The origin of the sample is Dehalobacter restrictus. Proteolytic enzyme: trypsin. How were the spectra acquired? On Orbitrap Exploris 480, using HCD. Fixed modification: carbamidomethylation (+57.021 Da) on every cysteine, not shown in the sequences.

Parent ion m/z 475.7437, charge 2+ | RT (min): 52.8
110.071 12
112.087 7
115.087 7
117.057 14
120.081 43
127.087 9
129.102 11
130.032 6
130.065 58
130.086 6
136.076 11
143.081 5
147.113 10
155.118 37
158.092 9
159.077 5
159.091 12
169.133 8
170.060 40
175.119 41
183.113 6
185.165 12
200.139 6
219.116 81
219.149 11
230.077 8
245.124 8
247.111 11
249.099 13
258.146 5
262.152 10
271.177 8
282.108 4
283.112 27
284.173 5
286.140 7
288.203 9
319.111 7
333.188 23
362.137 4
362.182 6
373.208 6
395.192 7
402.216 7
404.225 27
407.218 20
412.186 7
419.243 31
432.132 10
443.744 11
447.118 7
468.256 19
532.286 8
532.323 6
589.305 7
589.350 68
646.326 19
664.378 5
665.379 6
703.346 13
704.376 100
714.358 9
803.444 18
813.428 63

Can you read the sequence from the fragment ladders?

The precursor's neutral mass is 949.473 Da, given m/z 475.7437 and charge 2+.

y fragments, read from the C-terminus, starting with one water and one proton (19.018):
y1 175.119: +156.101 = R
y2 288.203: +113.084 = L/I
y3 419.243: +131.040 = M
y4 532.323: +113.080 = L/I
y5 589.350: +57.027 = G
y6 704.376: +115.026 = D
y7 803.444: +99.068 = V
What remains between the final y ion and the whole peptide (MH+)? 147.04 = M(+15.99)

b ladder, read from the N-terminal end, beginning with a proton (1.007):
b2 247.111: +246.104 = maybe M(+15.99) + V; order not shown
b3 362.137: +115.026 = D

The match is M(ox)VDGIMIR (calculated mass 949.473 Da). The ladders do not distinguish L from I.

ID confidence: confident, 99%
Matched peaks: 704.376 [y6] | 219.116 [a2] | 589.350 [y5] | 175.119 [y1] | 419.243 [y3] | 803.444 [y7] | 247.111 [b2] | 443.744 [precursor-CH4SO 2+] | 288.203 [y2] | 158.092 [y1-NH3] | 271.177 [y2-NH3] | 286.140 [internal-DGI] | 112.087 [imm(R-NH3)] | 402.216 [y3-NH3] | 183.113 [b2-CH4SO] | 532.323 [y4] | 362.137 [b3]